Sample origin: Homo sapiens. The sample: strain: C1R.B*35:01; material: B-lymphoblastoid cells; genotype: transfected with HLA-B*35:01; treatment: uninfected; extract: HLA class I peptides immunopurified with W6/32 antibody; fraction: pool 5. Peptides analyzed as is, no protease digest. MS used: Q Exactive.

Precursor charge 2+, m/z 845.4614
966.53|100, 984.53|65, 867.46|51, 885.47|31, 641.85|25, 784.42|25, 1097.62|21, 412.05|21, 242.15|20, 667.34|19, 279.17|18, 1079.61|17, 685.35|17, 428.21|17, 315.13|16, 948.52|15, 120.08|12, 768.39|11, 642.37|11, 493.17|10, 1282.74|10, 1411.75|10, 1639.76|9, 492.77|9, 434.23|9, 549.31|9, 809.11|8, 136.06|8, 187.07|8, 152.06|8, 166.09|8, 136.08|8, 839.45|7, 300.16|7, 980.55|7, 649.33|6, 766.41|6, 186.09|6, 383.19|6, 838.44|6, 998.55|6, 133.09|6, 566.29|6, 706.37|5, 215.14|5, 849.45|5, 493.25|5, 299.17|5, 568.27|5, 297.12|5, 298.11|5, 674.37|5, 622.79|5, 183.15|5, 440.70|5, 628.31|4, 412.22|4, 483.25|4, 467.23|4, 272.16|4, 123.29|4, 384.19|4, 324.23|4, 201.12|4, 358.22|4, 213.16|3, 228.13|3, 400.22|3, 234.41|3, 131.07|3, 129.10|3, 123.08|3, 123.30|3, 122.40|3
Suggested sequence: VPSGAATTVTVLQGEIF
Assignment confidence: 0.98
Runners-up: nothing close
Mass error: +5.8 ppm | Share of listed intensity explained: 63% | Protein: Cell death-inducing p53-target protein 1 (CDIP1, Q9H305) | Position in protein: 117-133 | Residues whose order the peaks leave open: V1-A5, Q13-E15
Annotation:
| m/z | ion |
|---|---|
| 166.09 | y1 |
| 279.17 | y2 |
| 706.37 | y6 |
| 412.22 | b5 |
| 483.25 | b6 |
| 685.35 | b8 |
| 784.42 | b9 |
| 885.47 | b10 |
| 984.53 | b11 |
| 1097.62 | b12 |
| 1411.75 | b15 |
| 566.29 | b7-H2O |
| 667.34 | b8-H2O |
| 766.41 | b9-H2O |
| 867.46 | b10-H2O |
| 966.53 | b11-H2O |
| 1079.61 | b12-H2O |
| 186.09 | int(QG) |
| 187.07 | int(GE) |
| 201.12 | int(TV) |
| 213.16 | int(VL) |
| 242.15 | int(LQ) |
| 297.12 | int(QGE-H2O) |
| 299.17 | int(LQG) |
| 300.16 | int(GEI) |
| 315.13 | int(QGE) |
| 384.19 | int(PSGAA) |
| 428.21 | int(LQGE) |
| 120.08 | imm(F) |